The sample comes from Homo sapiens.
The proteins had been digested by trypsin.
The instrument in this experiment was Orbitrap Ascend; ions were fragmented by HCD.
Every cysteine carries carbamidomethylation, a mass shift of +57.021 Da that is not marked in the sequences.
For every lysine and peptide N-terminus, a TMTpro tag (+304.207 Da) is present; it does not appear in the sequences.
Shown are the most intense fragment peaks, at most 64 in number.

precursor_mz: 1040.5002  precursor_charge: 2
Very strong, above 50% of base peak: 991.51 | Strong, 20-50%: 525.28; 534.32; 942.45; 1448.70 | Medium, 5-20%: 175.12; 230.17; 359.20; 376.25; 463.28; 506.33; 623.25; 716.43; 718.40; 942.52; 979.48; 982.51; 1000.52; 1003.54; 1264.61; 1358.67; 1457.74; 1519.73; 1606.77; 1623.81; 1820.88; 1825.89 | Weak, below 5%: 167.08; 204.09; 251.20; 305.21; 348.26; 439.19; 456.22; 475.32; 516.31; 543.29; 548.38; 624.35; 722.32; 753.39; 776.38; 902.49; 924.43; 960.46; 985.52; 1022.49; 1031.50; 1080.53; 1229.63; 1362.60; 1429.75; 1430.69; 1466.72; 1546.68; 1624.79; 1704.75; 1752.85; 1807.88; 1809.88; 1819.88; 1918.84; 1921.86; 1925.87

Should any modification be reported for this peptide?
Yes, as follows: phosphorylation on S14.

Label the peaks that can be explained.
175.12 [y1 +R]; 359.20 [y3 +PS]; 623.25 [y5 +PS[+79.9663]]; 722.32 [y6 +V]; 1362.60 [y12]; 1546.68 [y14 +PS]; 1704.75 [y16 +SA]; 376.25 [b1 +A]; 463.28 [b2 +S]; 534.32 [b3 +A]; 718.40 [b5 +PS]; 902.49 [b7 +PS]; 1003.54 [b8 +T]; 1229.63 [b10 +PE]; 1358.67 [b11 +E]; 1457.74 [b12 +V]; 525.28 [y5-H3PO4]; 624.35 [y6-H3PO4]; 753.39 [y7-H3PO4]; 979.48 [y9-H3PO4]; 1080.53 [y10-H3PO4]; 1264.61 [y12-H3PO4]; 1448.70 [y14-H3PO4]; 1519.73 [y15-H3PO4]; 1606.77 [y16-H3PO4]; 516.31 [b3-H2O]; 985.52 [b8-H2O]; 1623.81 [b14-H3PO4]; 348.26 [a1]; 506.33 [a3]; 1429.75 [a12]; 991.51 [prec-H3PO4^2]; 1031.50 [prec-H2O^2]; 305.21 [tag ion]

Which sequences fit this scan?
ASAPSPSTPEEVPS[+79.9663]PSR [99%]

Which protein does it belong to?
Zinc finger protein with KRAB and SCAN domains 2 (ZKSCAN2, Q63HK3), residues 587 to 603.

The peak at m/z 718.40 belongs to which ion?
At m/z 718.40: b5, corresponding to the first 5 residues (ASAPS), charge 1+.